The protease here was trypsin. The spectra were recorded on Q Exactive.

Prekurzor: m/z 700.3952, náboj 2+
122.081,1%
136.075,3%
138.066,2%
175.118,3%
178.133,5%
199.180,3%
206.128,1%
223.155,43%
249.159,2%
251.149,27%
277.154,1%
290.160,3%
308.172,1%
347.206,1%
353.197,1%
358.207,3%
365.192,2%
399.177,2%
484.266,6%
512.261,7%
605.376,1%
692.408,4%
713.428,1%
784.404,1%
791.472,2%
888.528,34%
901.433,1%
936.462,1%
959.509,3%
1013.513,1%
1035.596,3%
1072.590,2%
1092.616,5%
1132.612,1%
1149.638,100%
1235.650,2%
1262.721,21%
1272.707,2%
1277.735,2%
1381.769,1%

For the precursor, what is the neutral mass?
1398.776 Da = 2 × (m/z − 1.00728).

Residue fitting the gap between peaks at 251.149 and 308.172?
Between the peaks lies a gap of 57.023, matching glycine (G), for which the residue mass is 57.021.

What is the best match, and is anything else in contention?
{"HIGGFPVSGLFLR": "very strong"}

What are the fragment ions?
y1 175.118
a2 223.155
b2 251.149
b3-H2O 290.160
b3 308.172
b4 365.192
a5 484.266
b5 512.261
y5 605.376
y6 692.408
y7 791.472
y8 888.528
y9 1035.596
y10 1092.616
y11-NH3 1132.612
y11 1149.638
y12 1262.721

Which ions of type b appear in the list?
b2, b3, b4 and b5.

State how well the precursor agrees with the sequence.
Referenced to the computed m/z of 700.3959, the error is -1.0 ppm.

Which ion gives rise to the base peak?
What appears at m/z 1149.638 is y11, namely the last 11 residues (GGFPVSGLFLR), charge 1+.